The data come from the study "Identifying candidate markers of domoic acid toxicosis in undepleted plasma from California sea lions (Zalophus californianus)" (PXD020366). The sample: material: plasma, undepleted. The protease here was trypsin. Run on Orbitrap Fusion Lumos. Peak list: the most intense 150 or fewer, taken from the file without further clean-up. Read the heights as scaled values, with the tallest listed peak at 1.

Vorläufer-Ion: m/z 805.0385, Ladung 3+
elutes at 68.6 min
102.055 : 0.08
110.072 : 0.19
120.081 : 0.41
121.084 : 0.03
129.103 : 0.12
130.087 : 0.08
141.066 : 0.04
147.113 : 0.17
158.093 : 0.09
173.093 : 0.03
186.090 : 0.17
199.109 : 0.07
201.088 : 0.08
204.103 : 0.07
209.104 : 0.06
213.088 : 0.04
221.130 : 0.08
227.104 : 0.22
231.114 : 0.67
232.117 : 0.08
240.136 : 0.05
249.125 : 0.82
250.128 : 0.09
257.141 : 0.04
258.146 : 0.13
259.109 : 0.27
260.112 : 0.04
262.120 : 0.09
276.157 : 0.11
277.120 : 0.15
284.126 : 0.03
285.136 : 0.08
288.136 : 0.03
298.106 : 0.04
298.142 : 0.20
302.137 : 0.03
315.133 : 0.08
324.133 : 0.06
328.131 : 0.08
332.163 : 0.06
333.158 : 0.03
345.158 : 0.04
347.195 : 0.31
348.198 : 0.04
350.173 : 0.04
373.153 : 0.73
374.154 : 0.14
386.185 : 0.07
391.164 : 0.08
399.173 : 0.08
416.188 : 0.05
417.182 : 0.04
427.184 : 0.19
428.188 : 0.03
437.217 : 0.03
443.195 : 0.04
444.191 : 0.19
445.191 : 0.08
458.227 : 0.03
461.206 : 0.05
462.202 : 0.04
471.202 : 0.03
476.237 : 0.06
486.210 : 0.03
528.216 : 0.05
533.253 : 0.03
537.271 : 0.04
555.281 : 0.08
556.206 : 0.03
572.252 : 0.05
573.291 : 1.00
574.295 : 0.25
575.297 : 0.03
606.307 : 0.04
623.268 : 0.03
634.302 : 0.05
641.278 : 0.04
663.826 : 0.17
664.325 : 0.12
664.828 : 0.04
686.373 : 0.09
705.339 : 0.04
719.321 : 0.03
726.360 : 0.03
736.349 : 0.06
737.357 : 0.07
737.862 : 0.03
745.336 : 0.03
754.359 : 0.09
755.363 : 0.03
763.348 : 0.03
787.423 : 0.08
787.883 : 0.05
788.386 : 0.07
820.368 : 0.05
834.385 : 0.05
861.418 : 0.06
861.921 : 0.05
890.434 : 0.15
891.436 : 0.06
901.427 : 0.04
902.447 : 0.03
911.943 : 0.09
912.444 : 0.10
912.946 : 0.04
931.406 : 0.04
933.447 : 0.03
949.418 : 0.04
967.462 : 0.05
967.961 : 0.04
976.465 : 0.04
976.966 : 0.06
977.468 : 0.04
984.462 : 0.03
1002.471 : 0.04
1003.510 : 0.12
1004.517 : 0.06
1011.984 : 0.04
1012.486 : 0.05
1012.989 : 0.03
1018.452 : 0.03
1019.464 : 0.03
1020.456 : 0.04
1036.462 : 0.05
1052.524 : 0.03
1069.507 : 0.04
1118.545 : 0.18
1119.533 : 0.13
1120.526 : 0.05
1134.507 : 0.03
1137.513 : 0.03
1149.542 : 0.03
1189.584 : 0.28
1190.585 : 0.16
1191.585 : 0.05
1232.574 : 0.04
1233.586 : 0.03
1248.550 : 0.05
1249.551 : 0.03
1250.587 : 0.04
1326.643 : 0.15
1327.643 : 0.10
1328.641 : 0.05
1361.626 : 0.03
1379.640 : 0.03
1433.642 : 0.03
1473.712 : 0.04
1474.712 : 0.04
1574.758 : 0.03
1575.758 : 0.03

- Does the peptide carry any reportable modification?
  Nope.

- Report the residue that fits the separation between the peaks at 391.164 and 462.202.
  For a gap of 71.038, the match is alanine (A), with residue mass 71.037.

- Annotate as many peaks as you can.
  147.113 = y1+ +K; 276.157 = y2+ +E; 347.195 = y3+ +A; 476.237 = y4+ +E; 573.291 = y5+ +P; 686.373 = y6+ +L; 787.423 = y7+ +T; 890.434 = y8+ +C; 1003.510 = y9+ +L; 1118.545 = y10+ +D; 1189.584 = y11+ +A; 1326.643 = y12+ +H; 663.826 = y12++; 1473.712 = y13+ +F; 737.357 = y13++; 1574.758 = y14+ +T; 787.883 = y14++; 861.418 = y15++ +F; 911.943 = y16++ +T; 976.465 = y17++ +E; 1011.984 = y18++ +A; 277.120 = b2+ +EF; 391.164 = b3+ +N; 462.202 = b4+ +A; 129.103 = y1-H2O+; 130.087 = y1-NH3+; 258.146 = y2-H2O+; 458.227 = y4-H2O+; 555.281 = y5-H2O+; 967.462 = y17-H2O++; 259.109 = b2-H2O+; 373.153 = b3-H2O+; 444.191 = b4-H2O+; 102.055 = a1+; 249.125 = a2+; 158.093 = internal NA-CO; 173.093 = internal AE-CO; 186.090 = internal NA; 199.109 = internal PE-CO; 201.088 = internal AE; 209.104 = internal HA; 227.104 = internal PE; 257.141 = internal FH-CO; 262.120 = internal FN; 284.126 = internal AET-H2O; 285.136 = internal FH; 298.142 = internal PEA; 302.137 = internal AET; 315.133 = internal NAE; 324.133 = internal HAD; 332.163 = internal TFT-H2O; 333.158 = internal FNA; 350.173 = internal TFT; 386.185 = internal TFH; 427.184 = internal PEAE; 437.217 = internal HADL; 471.202 = internal FHAD; 533.253 = internal FTFH; 110.072 = immonium H; 120.081 = immonium F; 121.084 = immonium F isotope; 250.128 = a2+ isotope; 260.112 = b2-H2O+ isotope; 348.198 = y3+ isotope; 374.154 = b3-H2O+ isotope; 428.188 = internal PEAE isotope; 445.191 = b4-H2O+ isotope; 574.295 = y5+ isotope; 575.297 = y5+ 2nd isotope; 664.325 = y12++ isotope; 664.828 = y12++ 2nd isotope; 737.862 = y13++ isotope; 788.386 = y14++ isotope; 861.921 = y15++ isotope; 891.436 = y8+ isotope; 912.444 = y16++ isotope; 912.946 = y16++ 2nd isotope; 967.961 = y17-H2O++ isotope; 976.966 = y17++ isotope; 977.468 = y17++ 2nd isotope; 1004.517 = y9+ isotope; 1012.486 = y18++ isotope; 1012.989 = y18++ 2nd isotope; 1190.585 = y11+ isotope; 1191.585 = y11+ 2nd isotope; 1327.643 = y12+ isotope; 1328.641 = y12+ 2nd isotope; 1474.712 = y13+ isotope; 1575.758 = y14+ isotope

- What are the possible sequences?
  EFNAETFTFHADLCTLPEAEK
Chance of being right: 0.99
Alternative assignments: none

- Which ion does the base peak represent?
  What appears at m/z 573.291 is y5+, namely the last 5 residues (PEAEK), charge 1+.

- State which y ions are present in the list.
  y1, y2, y3, y4, y5, y6, y7, y8, y9, y10, y11, y12, y13, y14, y15, y16, y17 and y18.

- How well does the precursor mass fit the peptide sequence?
  Error -0.3 ppm vs. calculated m/z 805.0387.

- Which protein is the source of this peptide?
  Albumin (ALB, A0A6J2DJK1), residues 525 to 545.